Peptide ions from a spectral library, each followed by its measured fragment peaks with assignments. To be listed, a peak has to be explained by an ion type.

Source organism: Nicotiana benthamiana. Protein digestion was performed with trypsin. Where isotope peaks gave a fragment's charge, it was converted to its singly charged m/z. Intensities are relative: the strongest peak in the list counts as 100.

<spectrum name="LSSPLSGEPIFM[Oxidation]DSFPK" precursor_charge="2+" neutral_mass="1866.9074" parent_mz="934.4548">
<mzs>120.081 129.102 147.113 201.124 244.166 270.145 280.166 298.176 367.199 484.239 771.390 887.401 1033.532 1097.532 1283.600 1306.627 1370.631 1562.751 1580.767</mzs>
<intensities>21 22 20 11 28 8 9 14 8 34 8 9 32 100 40 12 58 11 74</intensities>
<label>"Imm-F" "y1-H2O" "y1" "b2" "y2" "b3-H2O" "internal SPL-H2O" "internal SPL" "b4-H2O" "internal PLSGE" "b8" "y7" "y9-CH4SO" "y9" "y11" "y12-CH4SO" "y12" "y14-H2O" "y14"</label>
</spectrum>
Confidence in the match: 90%

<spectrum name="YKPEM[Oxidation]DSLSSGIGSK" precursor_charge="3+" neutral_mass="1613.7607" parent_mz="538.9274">
<mzs>102.055 129.102 130.086 136.076 147.113 234.145 291.165 374.137 390.667 404.252 461.272 489.165 548.304 576.199 635.335 653.306 748.419 780.331 849.342 867.356 950.481 952.448 980.443 1323.610 1451.715</mzs>
<intensities>7 100 8 33 20 5 37 6 4 5 20 12 34 10 100 4 19 5 11 22 5 6 4 14 5</intensities>
<label>"Imm-E" "y1-H2O" "y1-NH3" "Imm-Y" "y1" "y2" "y3" "internal PEM[Oxidation]" "b6^2+" "y4" "y5" "internal PEM[Oxidation]D" "y6" "internal PEM[Oxidation]DS" "y7" "y13-H2O^2+" "y8" "b6" "b7-H2O" "b7" "y10" "a8" "b8" "y13" "y14"</label>
</spectrum>
Confidence in the match: 99%

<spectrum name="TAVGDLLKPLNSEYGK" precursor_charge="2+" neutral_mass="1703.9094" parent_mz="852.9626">
<mzs>129.102 136.076 145.097 147.113 173.092 204.134 272.124 272.160 286.139 367.197 399.224 426.198 444.209 529.298 539.281 557.292 583.272 642.383 652.366 670.377 697.313 798.472 889.436 907.451 1035.546 1148.629 1261.716 1338.724 1376.738 1433.763 1501.789 1532.830 1603.867 1704.916</mzs>
<intensities>4 2 3 2 8 6 2 2 1 6 1 2 3 2 3 5 2 1 3 4 1 1 2 29 14 8 5 4 2 15 2 13 2 100</intensities>
<label>"y1-H2O" "Imm-Y" "a2" "y1" "b2" "y2" "internal VGD" "b3" "internal GDL" "y3" "internal GDLL" "b5-H2O" "b5" "a6" "b6-H2O" "b6" "y5" "a7" "b7-H2O" "b7" "y6" "b8" "y8-H2O" "y8" "y9" "y10" "y11" "b13" "y12" "y13" "b14" "y14" "y15" "p"</label>
</spectrum>
Confidence in the match: 99%

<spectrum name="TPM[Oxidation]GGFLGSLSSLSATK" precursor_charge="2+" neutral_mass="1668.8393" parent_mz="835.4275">
<mzs>120.081 129.102 130.086 147.113 171.113 199.108 205.064 245.095 248.160 282.143 319.197 403.166 406.229 409.154 460.186 519.314 579.259 589.243 606.346 607.254 619.291 656.340 692.342 693.379 702.328 720.338 806.461 893.495 932.508 950.515 1063.600 1133.531 1210.667 1246.614 1267.690 1324.710 1407.747 1471.745 1504.801 1550.787 1568.798 1669.849</mzs>
<intensities>4 6 3 7 11 6 3 4 7 3 4 3 10 3 4 2 4 3 4 6 2 2 2 9 4 6 5 8 3 43 22 3 10 3 9 25 10 15 14 3 44 100</intensities>
<label>"Imm-F" "y1-H2O" "y1-NH3" "y1" "a2" "b2" "internal M[Oxidation]G" "internal PM[Oxidation]" "y2" "b3-CH4SO" "y3" "b4" "y4" "internal M[Oxidation]GGF" "b5" "y5" "a6" "b6-H2O" "y6" "b6" "internal PM[Oxidation]GGFL" "b7-CH4SO" "a7" "y7" "b7-H2O" "b7" "y8" "y9" "y10-H2O" "y10" "y11" "b12-H2O" "y12" "b13-H2O" "y13" "y14" "y15-CH4SO" "y15" "y16-CH4SO" "y16-H2O" "y16" "p"</label>
</spectrum>
Confidence in the match: 99%